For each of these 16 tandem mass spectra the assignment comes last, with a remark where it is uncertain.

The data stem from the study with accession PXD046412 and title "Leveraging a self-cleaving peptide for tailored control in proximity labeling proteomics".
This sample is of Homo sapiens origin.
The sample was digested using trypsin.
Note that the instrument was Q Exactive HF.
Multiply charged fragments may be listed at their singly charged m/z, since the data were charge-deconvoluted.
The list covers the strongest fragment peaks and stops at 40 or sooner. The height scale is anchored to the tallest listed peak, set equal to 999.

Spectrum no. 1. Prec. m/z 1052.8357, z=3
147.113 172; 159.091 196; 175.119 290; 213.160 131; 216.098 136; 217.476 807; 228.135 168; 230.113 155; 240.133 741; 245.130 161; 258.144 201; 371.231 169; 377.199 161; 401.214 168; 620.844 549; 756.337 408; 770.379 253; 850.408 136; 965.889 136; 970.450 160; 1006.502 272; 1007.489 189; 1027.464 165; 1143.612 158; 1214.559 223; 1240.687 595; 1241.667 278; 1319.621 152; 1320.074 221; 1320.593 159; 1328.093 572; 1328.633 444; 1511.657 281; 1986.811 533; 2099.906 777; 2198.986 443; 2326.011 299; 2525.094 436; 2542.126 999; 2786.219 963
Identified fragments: 175.119 = y1; 213.160 = internal-VL; 216.098 = internal-NT; 228.135 = internal-LN; 230.113 = internal-TQ; 240.133 = b3-H2O; 245.130 = internal-LM; 258.144 = b3; 371.231 = b4; 401.214 = y3; 756.337 = y12 2+; 1006.502 = y8; 1214.559 = y21 2+; 1319.621 = y23-NH3 2+; 1328.093 = y23 2+; 1986.811 = y17; 2099.906 = y18; 2198.986 = y19; 2525.094 = y22-NH3; 2542.126 = y22; 2786.219 = y24
Best match: GTVLMLNTQVLGSSEDNFEDSSQFRPER 0.90
Mods: none; Share of listed intensity explained: 60%; Order not fixed by the main ion series: G1-V3, T8-Q9, G12-D16, N17-D20, S21-R25, P26-E27

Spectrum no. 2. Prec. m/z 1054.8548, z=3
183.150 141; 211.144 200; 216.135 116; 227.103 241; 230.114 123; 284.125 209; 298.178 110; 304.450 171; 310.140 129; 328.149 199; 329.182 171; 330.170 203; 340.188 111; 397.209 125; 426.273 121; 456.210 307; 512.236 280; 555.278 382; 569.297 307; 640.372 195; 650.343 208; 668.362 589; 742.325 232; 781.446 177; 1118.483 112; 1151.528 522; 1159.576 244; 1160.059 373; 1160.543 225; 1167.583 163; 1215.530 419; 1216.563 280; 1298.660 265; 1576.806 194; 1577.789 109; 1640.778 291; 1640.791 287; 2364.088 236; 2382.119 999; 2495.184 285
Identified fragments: 183.150 = a2; 211.144 = b2; 216.135 = internal-SK; 227.103 = internal-PE; 230.114 = internal-TQ; 284.125 = internal-PGE; 298.178 = internal-PLS; 310.140 = internal-PET-H2O; 328.149 = internal-PET; 329.182 = internal-TQV; 340.188 = b3; 397.209 = internal-LPGE; 426.273 = internal-PLSK; 456.210 = internal-PETQ; 512.236 = internal-PGEID; 555.278 = internal-PETQV; 569.297 = b5; 650.343 = b6-H2O; 668.362 = b6; 781.446 = b7; 1118.483 = y10; 1151.528 = y11-CH4SO; 1215.530 = y11; 1576.806 = y15-CH4SO; 1640.791 = y15; 2364.088 = y22-H2O; 2382.119 = y22; 2495.184 = y23
Best match: LPETQVLPGEIDETPLSKPGHDLASM(ox)EDK 0.90
Mods: oxidation on M26; Share of listed intensity explained: 73%; Order not fixed by the main ion series: L1-P2, T4-Q5, P8-T14, P15-K18, G20-K29

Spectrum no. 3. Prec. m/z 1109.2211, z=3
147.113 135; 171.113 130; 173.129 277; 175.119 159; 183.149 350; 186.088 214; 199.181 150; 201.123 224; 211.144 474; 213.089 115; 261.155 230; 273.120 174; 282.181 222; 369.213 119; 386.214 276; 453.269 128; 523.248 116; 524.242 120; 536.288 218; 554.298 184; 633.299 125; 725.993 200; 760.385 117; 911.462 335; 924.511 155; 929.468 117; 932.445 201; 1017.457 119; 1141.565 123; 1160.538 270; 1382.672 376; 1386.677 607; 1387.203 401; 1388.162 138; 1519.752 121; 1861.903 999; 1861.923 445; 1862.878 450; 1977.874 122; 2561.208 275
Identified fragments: 175.119 = y1; 186.088 = b2; 273.120 = b3; 282.181 = internal-PLA; 369.213 = internal-SPLA; 453.269 = internal-PLLE; 536.288 = b6-H2O; 554.298 = b6; 760.385 = y14 2+; 924.511 = y8; 1160.538 = y22 2+; 1382.672 = y13; 1386.677 = y26 2+; 1519.752 = y14; 1861.903 = y18
Best match: GQSPLAPLLETLEDPSASHGGQTDAYLTLTSR 0.90
Mods: none; Share of listed intensity explained: 42%; Order not fixed by the main ion series: G1-Q2, P4-A6, P7-E10, T11-D14, P15-S18, G20-D24, A25-S31

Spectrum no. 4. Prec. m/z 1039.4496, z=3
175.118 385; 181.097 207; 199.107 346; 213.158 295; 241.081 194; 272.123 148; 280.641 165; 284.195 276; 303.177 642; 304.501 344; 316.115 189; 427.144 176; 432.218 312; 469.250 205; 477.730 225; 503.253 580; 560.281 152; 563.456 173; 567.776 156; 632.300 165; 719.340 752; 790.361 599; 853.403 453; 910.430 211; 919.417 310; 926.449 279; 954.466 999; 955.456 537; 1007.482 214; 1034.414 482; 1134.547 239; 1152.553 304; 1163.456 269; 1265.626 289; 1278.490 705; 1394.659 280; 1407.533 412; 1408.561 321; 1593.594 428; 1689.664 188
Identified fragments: 175.118 = y1; 181.097 = internal-PT-H2O; 199.107 = internal-PT; 303.177 = y3; 432.218 = y4; 469.250 = b5; 477.730 = b10 2+; 503.253 = y5; 567.776 = b12-H2O 2+; 632.300 = y6; 719.340 = y7; 790.361 = y8; 853.403 = b9; 919.417 = y9; 954.466 = b10; 1034.414 = y10; 1134.547 = b12-H2O; 1152.553 = b12; 1163.456 = y11; 1265.626 = b13; 1278.490 = y12; 1394.659 = b14; 1407.533 = y13; 1593.594 = y15
Best match: RPGASPTGETPTIEEGEEDEDEASEAEGAR 0.99
Mods: none; Share of listed intensity explained: 72%; Order not fixed by the main ion series: R1-S5, P6-E9, P11-T12, G16-E17, G28-A29

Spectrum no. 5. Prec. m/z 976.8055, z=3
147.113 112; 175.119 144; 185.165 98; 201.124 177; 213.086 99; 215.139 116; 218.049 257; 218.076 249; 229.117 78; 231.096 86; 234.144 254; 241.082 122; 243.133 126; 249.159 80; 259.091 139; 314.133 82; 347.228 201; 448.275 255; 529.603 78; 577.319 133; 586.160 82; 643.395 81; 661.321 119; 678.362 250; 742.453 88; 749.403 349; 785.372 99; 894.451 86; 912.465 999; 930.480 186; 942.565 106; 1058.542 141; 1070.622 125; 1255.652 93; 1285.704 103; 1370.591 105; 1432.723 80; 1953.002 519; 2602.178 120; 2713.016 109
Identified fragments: 147.113 = y1; 201.124 = internal-IS; 213.086 = internal-TE-H2O; 215.139 = internal-TL; 229.117 = internal-DI; 231.096 = internal-TE; 234.144 = y2; 241.082 = internal-EE-H2O; 243.133 = internal-LE; 259.091 = internal-EE; 347.228 = y3; 448.275 = y4; 577.319 = y5; 678.362 = y6; 749.403 = y7; 894.451 = y8-H2O; 912.465 = y8
Best match: LGISGQAFGVGALEEEDDDIYATETLSK 0.90
Mods: none; Share of listed intensity explained: 53%; Order not fixed by the main ion series: L1-I20

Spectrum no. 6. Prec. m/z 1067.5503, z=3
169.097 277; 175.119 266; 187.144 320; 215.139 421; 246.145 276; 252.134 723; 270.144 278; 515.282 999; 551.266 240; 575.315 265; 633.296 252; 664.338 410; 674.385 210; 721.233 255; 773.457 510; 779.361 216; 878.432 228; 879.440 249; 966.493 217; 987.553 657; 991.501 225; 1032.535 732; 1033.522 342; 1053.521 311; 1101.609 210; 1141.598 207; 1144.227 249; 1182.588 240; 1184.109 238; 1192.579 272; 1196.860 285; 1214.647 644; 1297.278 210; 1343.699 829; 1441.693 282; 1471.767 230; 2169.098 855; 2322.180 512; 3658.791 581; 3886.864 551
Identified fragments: 175.119 = y1; 252.134 = b4 2+; 575.315 = y5; 664.338 = b12-H2O 2+; 674.385 = y6; 773.457 = y7; 987.553 = y9; 1032.535 = b9; 1141.598 = y21 2+; 1343.699 = y12; 1471.767 = y13; 2169.098 = y20
Best match: YNKPSETVIPESVDGLQENLDVVVSLAER 0.90
Mods: none; Share of listed intensity explained: 39%; Order not fixed by the main ion series: Y1-P4, S5-V8, P10-L16, E18-L20, D21-V22, S25-E28

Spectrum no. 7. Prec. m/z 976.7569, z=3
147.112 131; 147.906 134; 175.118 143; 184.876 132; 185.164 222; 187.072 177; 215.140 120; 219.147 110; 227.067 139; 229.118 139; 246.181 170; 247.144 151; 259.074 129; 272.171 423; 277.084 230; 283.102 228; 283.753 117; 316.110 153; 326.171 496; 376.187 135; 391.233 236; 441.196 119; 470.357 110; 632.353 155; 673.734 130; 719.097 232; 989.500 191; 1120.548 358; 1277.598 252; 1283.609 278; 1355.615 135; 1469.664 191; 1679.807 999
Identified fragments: 147.112 = y1; 187.072 = b2; 229.118 = internal-LD; 246.181 = y2; 259.074 = internal-EM(ox)-H2O; 277.084 = internal-EM(ox); 283.102 = b3-H2O; 316.110 = internal-EGE; 326.171 = internal-LDP; 441.196 = internal-DPLD; 632.353 = y5; 989.500 = y8; 1120.548 = y9; 1283.609 = y10; 1469.664 = y12; 1679.807 = y14
Best match: EGNEM(ox)EGEELDPLDAYMEEVKEEVK 0.90
Mods: oxidation on M5; Share of listed intensity explained: 59%; Order not fixed by the main ion series: E1-G2, N3-D11, P12-L13, D14-A15, E18-V20, K21-E23

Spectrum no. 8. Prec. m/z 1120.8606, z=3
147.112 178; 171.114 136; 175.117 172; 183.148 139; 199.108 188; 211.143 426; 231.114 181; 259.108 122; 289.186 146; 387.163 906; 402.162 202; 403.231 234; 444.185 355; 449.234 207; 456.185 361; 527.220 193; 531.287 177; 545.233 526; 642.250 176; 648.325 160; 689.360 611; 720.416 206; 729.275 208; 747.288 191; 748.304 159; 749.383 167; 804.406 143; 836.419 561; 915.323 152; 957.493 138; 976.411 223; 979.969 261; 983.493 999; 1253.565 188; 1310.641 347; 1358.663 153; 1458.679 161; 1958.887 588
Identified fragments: 147.112 = y1; 171.114 = internal-PT-CO; 183.148 = internal-PL-CO; 199.108 = internal-PT; 211.143 = internal-PL; 259.108 = b2-NH3; 289.186 = y3; 387.163 = b3-NH3; 402.162 = internal-QGTD; 403.231 = y4; 444.185 = b4-NH3; 531.287 = y5; 545.233 = b5-NH3; 689.360 = y7; 747.288 = b7-NH3; 836.419 = y8; 979.969 = y19 2+; 983.493 = y9; 1310.641 = y13; 1958.887 = y19
Best match: QFQGTDSGEEPLLPTSESFGGNVFFSAQNAAK 0.90
Mods: none; Share of listed intensity explained: 69%; Order not fixed by the main ion series: Q1-L13, P14-F19, G20-V23, S26-A27

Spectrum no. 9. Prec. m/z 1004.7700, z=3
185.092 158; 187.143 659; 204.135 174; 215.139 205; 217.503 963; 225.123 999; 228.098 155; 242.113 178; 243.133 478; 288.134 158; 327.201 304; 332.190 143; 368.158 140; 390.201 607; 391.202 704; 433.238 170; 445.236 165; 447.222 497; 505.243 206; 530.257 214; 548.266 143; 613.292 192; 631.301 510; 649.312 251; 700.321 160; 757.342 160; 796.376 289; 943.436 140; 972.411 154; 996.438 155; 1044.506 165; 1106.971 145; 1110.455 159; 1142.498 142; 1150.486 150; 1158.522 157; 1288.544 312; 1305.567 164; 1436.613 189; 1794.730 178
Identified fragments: 215.139 = a2; 225.123 = b2-H2O; 243.133 = b2; 327.201 = y3-CH4SO; 390.201 = b3; 391.202 = y3; 447.222 = b4; 505.243 = y4; 530.257 = b5-H2O; 548.266 = b5; 631.301 = b6-H2O; 649.312 = b6; 972.411 = y8; 1110.455 = y21 2+; 1288.544 = y12
Best match: (ac)-SLFGTTSGFGTSGTSM(ox)FGSATTDNHNPM(ox)K 0.90
Mods: acetylation on the N-terminus, oxidation on M16 and oxidation on M28; Share of listed intensity explained: 51%; Order not fixed by the main ion series: S1-L2, S7-G8, F9-F17, G18-T21, T22-H25, P27-K29

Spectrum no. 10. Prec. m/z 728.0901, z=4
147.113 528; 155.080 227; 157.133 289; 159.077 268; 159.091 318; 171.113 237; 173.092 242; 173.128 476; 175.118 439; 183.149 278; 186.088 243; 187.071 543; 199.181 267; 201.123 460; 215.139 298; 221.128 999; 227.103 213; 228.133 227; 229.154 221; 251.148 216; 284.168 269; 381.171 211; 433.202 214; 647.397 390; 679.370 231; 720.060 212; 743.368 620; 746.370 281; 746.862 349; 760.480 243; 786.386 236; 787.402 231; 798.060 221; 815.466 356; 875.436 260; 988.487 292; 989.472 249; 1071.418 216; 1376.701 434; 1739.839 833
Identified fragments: 147.113 = y1; 284.168 = y2; 647.397 = y5; 746.370 = y13 2+; 760.480 = y6; 1071.418 = b11; 1376.701 = y12; 1739.839 = y15
Best match: EDGEGPEATNAVTFDADDDSIIHLLHK 0.90
Mods: none; Share of listed intensity explained: 24%; Order not fixed by the main ion series: E1-A11, T13-F14, A16-I21, H23-L25

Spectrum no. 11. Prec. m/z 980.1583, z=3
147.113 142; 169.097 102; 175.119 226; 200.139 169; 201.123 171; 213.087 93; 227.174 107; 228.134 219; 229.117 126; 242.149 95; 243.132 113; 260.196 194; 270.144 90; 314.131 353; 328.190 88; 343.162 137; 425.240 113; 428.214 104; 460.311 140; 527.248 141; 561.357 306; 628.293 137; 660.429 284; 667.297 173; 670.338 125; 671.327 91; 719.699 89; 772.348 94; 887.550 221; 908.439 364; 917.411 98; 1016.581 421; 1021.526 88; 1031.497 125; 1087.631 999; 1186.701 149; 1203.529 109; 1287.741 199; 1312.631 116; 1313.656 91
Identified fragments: 147.113 = y1; 200.139 = internal-NI-CO; 201.123 = internal-SL; 227.174 = internal-IL; 228.134 = internal-NI; 242.149 = internal-LQ; 260.196 = y2; 428.214 = internal-AENI; 460.311 = y4; 527.248 = b6-H2O; 561.357 = y5; 628.293 = b7-H2O; 660.429 = y6; 772.348 = b9-H2O; 887.550 = y8; 1016.581 = y9; 1031.497 = b11; 1087.631 = y10; 1186.701 = y11; 1203.529 = b13; 1287.741 = y12
Best match: LGTSDATGSLQGDSMTETVAENIVTSILK 0.90
Mods: none; Share of listed intensity explained: 63%; Order not fixed by the main ion series: L1-Q11, G12-D13, S14-E17, N22-I23, S26-I27

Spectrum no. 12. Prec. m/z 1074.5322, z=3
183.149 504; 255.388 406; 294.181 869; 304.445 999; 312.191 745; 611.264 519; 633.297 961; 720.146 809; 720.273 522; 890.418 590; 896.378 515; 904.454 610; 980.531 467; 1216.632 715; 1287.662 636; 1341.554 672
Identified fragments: 294.181 = internal-TPL-H2O; 312.191 = internal-TPL; 896.378 = b8; 904.454 = y8; 1216.632 = y11; 1287.662 = y12
Best match: GLDPNFHDPETGETPLTLAAQLDDSVEVIK 0.60

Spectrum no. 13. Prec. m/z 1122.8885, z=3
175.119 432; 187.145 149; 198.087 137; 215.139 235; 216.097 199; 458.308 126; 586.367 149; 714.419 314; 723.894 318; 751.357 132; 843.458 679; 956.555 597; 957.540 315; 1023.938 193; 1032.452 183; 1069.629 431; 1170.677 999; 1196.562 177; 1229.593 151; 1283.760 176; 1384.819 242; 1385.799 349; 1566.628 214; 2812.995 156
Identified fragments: 175.119 = y1; 187.145 = internal-TL-CO; 198.087 = internal-NT-H2O; 215.139 = internal-TL; 216.097 = internal-NT; 458.308 = y4; 586.367 = y5; 714.419 = y6; 843.458 = y7; 956.555 = y8; 1069.629 = y9; 1170.677 = y10; 1283.760 = y11; 1384.819 = y12
Best match: LCQPEGIHICDGTEAENTATLTLLEQQGLIR 0.90
Mods: none; Share of listed intensity explained: 69%; Order not fixed by the main ion series: L1-A19, G28-I30

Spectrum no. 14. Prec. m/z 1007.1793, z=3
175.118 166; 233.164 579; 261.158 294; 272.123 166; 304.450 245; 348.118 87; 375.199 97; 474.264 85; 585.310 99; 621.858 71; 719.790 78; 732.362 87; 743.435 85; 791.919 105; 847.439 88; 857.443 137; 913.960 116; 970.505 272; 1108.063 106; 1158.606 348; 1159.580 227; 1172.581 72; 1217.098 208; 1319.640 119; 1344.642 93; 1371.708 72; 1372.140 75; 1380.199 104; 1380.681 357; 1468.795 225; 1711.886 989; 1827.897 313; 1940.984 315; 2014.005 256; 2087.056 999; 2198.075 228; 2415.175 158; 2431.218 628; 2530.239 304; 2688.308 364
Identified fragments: no ion series assigned
Best match: no peptide assigned

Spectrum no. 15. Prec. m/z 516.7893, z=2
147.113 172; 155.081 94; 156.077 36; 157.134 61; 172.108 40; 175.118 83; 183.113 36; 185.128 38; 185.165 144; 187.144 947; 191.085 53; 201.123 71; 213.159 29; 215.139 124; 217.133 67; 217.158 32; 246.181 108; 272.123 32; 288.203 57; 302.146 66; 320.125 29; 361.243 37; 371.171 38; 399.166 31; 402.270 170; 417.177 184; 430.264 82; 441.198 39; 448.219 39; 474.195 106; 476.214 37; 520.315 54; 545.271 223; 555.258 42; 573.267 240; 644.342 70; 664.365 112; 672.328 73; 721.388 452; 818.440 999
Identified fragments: 147.113 = y1; 361.243 = y3; 545.271 = a5; 555.258 = b5-H2O; 573.267 = b5; 672.328 = b6
Best match: REGETVTLK 0.25

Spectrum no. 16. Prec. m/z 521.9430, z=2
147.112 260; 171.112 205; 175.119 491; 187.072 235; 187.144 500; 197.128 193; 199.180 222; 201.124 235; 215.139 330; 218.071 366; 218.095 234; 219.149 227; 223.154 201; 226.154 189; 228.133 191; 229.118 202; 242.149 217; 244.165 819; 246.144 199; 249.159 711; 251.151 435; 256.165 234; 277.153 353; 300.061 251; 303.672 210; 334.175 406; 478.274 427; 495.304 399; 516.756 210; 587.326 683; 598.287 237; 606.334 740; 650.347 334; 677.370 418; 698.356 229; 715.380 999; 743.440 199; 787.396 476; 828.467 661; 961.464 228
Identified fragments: no ion series assigned
Best match: unassigned